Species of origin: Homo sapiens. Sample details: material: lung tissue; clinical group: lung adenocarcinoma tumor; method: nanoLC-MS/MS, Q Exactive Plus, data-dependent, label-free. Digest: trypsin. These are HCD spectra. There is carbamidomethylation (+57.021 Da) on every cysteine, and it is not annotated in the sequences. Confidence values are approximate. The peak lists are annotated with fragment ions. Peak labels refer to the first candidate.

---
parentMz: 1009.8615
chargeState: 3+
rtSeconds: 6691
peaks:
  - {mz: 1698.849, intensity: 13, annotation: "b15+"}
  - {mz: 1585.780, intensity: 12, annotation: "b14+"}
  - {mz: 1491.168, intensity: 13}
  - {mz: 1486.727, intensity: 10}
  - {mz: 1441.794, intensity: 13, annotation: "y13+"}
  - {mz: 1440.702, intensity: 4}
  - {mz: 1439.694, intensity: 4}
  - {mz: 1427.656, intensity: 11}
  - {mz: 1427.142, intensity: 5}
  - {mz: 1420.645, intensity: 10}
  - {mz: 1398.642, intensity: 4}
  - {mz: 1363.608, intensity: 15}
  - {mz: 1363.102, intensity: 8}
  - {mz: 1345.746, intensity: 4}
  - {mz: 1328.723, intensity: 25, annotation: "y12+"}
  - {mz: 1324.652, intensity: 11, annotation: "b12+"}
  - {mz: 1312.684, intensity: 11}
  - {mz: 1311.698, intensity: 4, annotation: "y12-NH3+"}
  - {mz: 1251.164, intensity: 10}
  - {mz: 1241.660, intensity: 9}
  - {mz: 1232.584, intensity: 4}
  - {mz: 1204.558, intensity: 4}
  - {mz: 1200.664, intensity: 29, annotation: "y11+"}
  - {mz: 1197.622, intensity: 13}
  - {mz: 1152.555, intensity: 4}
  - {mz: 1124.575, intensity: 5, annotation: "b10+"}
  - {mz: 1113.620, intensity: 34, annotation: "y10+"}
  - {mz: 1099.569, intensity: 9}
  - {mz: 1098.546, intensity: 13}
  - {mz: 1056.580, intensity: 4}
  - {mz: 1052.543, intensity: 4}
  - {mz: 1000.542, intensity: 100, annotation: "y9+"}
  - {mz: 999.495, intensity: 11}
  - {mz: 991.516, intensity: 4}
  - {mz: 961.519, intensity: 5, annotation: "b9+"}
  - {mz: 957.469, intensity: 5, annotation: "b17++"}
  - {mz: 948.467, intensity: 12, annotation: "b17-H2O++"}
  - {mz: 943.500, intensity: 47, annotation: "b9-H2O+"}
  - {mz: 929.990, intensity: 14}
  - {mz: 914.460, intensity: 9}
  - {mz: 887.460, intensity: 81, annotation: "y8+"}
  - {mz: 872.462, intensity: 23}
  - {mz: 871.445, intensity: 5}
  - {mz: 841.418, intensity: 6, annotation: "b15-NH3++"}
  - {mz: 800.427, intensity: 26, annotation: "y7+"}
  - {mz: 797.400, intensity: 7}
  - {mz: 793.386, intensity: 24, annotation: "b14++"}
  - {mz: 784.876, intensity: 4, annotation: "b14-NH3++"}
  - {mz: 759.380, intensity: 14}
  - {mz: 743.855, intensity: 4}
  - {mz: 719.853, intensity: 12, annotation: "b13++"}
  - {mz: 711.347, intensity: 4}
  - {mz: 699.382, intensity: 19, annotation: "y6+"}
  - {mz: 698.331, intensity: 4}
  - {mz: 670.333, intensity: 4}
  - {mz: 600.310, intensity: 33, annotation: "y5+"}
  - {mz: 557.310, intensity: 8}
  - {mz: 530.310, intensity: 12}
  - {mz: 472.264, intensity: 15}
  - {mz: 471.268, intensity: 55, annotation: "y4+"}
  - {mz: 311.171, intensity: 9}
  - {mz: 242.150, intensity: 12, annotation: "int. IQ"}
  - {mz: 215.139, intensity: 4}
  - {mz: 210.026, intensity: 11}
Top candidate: VKVFQSSANYAENFIQSIISTVEPAQR picked at isotope +1
Chance of being right: 0.90
Modifications: none
Monoisotopic mass: 3025.5509 Da
Explained intensity: 64%
Cleavages seen: 14 of 26
Protein: Phosphoglucomutase-1 (PGM1, P36871)
Residues: 26-52
Neutral mass: 3026.563 Da (M+1 peak)
Residues the ladder does not order: V1-N9, A11-E12, P24-R27